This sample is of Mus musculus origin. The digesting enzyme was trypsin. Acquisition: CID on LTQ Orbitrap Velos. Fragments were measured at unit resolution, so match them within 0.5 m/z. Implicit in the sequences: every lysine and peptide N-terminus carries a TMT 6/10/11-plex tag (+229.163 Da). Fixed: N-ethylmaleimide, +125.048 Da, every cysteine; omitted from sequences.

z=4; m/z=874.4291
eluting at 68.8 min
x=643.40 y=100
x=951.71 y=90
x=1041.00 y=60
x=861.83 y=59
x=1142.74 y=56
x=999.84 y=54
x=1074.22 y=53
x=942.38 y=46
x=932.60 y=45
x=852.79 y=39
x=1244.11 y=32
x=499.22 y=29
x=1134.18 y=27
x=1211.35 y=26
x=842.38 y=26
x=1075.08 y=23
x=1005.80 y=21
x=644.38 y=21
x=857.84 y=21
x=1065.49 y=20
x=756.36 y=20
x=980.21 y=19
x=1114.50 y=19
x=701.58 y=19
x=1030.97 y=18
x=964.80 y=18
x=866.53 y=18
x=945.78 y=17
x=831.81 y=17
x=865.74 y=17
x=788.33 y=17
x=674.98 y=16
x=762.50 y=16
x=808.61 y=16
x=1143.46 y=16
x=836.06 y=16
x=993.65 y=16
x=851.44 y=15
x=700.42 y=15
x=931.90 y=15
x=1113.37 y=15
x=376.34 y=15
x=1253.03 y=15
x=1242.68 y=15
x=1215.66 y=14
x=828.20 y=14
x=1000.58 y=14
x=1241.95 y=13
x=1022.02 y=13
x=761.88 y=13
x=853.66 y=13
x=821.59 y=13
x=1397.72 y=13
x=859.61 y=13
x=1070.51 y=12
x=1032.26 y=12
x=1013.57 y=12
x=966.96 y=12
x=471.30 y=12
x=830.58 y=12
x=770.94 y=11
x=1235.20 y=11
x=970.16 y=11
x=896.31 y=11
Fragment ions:
m/z 376.34: y1
m/z 499.22: b3
m/z 643.40: y4
m/z 644.38: y4 isotope
m/z 674.98: b13(2+)
m/z 842.38: b8
m/z 896.31: b16(2+)
m/z 951.71: b24(3+)
m/z 970.16: b17(2+)
m/z 999.84: y25(3+)
m/z 1030.97: y14(2+)
m/z 1041.00: b19(2+)
m/z 1065.49: y7
m/z 1074.22: y15(2+)
m/z 1134.18: b20(2+)
m/z 1142.74: y16(2+)
m/z 1215.66: b21(2+)
m/z 1235.20: b22-H2O(2+)
m/z 1241.95: y18(2+)
m/z 1244.11: b22(2+)
Potential peptides:
* GPN[+0.9840]GASAGVAAQHSQCFAAWYGHCPGLK [fairly confident, 90%]
PTMs: deamidation on N3
Chemical formula: C150[13C]8H230N40[15N]2O44S2
Theoretical neutral mass: 3493.6702 Da
Precursor error: +4.9 ppm
Bond coverage: 14 of 27
Taxon: Mus musculus
Measured neutral mass: 3493.687 Da
Stretches of unproven order: G1-N3, G4-G8, V9-A10, A11-Q12, Q15-C16, H23-C24, P25-L27